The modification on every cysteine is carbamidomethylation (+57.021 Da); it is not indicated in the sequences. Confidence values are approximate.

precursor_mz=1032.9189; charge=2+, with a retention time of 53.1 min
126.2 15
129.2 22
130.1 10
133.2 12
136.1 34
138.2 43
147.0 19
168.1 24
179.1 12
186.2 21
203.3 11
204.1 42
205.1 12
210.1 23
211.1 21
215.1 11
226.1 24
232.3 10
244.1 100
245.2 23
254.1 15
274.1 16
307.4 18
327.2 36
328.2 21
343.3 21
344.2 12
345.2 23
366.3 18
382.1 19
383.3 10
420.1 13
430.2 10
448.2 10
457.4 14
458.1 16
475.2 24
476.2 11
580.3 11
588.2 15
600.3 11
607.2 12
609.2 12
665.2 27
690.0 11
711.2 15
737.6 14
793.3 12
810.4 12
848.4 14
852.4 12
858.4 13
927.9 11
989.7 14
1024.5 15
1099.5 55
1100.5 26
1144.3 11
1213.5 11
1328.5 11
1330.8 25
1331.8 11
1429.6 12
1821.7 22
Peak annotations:
m/z 129.2: y1-H2O
m/z 147.0: y1
m/z 226.1: b2-H2O
m/z 244.1: b2
m/z 327.2: b3-H2O
m/z 345.2: b3
m/z 420.1: y3
m/z 475.2: b4-NH3
m/z 580.3: y4
m/z 711.2: y5
m/z 848.4: b7-NH3
m/z 858.4: y6
m/z 1099.5: y9
m/z 1100.5: y9 isotope
m/z 1821.7: y15
Proposed sequence: ENTM[Oxidation]CVNTPGSFMCICK (weak); alternatively ENTMCVNTP[Oxidation]GSFMCICK (very weak); alternatively ENTMCVNTPGSFM[Oxidation]CICK (very weak)
The fragments leave the site open.
From protein: Protein kinase C-binding protein NELL2 (NELL2, Q99435) | Location: 453-469

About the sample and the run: The sample material stems from Homo sapiens. Sample details: material: cerebrospinal fluid; time: first demyelinating attack. Digestion protease: trypsin. Measured on Orbitrap Fusion. Fragment m/z values are accurate only to about 0.5.